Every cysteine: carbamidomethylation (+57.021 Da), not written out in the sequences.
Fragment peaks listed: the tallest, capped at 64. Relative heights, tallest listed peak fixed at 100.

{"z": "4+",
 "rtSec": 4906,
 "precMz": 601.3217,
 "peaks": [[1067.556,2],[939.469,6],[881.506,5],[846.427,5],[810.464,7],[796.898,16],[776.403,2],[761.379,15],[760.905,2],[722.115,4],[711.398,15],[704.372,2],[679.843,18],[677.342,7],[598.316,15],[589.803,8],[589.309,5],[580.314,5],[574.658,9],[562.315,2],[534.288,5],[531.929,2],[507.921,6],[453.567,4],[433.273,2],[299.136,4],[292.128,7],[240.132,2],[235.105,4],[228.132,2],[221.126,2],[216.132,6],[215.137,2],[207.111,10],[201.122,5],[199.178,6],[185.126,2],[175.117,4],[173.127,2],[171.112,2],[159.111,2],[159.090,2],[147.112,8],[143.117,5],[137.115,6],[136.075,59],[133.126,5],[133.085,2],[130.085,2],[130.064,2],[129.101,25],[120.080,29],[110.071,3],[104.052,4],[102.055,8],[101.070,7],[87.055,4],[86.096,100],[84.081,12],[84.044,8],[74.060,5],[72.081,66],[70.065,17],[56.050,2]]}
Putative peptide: (-17.03)-QSISKALVAYYQKYVDEASKK
Chance of being right: 0.99
Modifications: cyclisation to pyroglutamate on the N-terminus | Molecular formula: C110H172N26O34 | Calculated mass: 2401.2529 Da | Precursor error: +2.0 ppm | Backbone bonds with an ion: 12 of 20 | Source protein: Small ribosomal subunit protein uS9 (RPS16, P62249) | Residues: 86-106 | Protein's organism: Homo sapiens | Precursor neutral mass: 2401.258 Da | Residues the ladder does not order: Q1-A6, Y11-Q12, A18-K20
Fragment matches: 72.081 imm V; 74.060 y1++; 84.044 a1; 84.081 imm K-NH3; 86.096 imm L/I; 101.070 imm Q; 102.055 imm E; 129.101 y1-H2O; 130.085 y1-NH3; 136.075 imm Y; 143.117 int VA-CO; 147.112 y1; 171.112 int VA; 173.127 int SI-CO; 185.126 int AL; 201.122 int SI; 207.111 int AY-CO; 216.132 int SK; 235.105 int AY; 292.128 int YQ; 433.273 y4; 453.567 y11+++; 507.921 y12+++; 534.288 y9++; 562.315 y5; 580.314 b6-H2O; 589.309 y10-H2O++; 589.803 y10-NH3++; 598.316 b6; 677.342 y6; 679.843 y11++; 711.398 b7; 761.379 y12++; 776.403 y7; 796.898 y13++; 810.464 b8; 846.427 y14++; 881.506 b9; 939.469 y8; 1067.556 y9

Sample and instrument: Sample source (organism): Homo sapiens. enzyme=trypsin. MS2 fragmentation method: HCD.